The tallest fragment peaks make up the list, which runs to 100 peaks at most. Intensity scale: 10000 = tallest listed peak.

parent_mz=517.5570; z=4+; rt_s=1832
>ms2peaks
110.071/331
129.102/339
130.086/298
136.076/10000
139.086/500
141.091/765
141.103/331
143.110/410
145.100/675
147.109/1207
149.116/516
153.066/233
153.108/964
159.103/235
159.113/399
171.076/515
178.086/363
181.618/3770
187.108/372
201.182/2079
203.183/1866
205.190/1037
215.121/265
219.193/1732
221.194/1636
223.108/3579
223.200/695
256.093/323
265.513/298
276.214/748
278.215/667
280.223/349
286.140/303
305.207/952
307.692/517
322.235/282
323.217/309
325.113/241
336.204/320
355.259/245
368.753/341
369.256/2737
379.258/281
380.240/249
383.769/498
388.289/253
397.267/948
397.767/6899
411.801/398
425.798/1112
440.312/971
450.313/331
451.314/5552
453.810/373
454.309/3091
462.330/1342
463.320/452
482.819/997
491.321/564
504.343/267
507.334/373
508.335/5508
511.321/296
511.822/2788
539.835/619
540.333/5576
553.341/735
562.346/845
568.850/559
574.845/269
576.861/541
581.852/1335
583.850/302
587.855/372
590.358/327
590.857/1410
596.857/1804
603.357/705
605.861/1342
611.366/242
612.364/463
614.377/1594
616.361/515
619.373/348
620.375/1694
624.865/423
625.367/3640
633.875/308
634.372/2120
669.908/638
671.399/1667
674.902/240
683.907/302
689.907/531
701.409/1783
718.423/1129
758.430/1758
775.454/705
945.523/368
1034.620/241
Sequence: [+304.2054]-K[+304.2054]IGD[+57.0215]TSVSYK[+304.2054]
Estimated probability: 0.70
What each peak is: imm Y (136.076), y2++ (307.692), b1++ (369.256), b2++ (425.798), y1+ (451.314), b3++ (454.309), b4++ (540.333), b5-H2O++ (581.852), b5++ (590.857), y2+ (614.377), b6-H2O++ (625.367), b6++ (634.372), b7-H2O++ (674.902), b7++ (683.907), y3+ (701.409), b8-H2O++ (718.423)

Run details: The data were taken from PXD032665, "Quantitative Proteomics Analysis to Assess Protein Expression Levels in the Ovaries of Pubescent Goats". The biological material was derived from Capra hircus. Sample conditions: strain: Anhui white goat; material: ovary; itraq mix: prepubertal and pubertal ovaries. The digesting enzyme was trypsin. Tandem mass spectra were obtained on Q Exactive HF.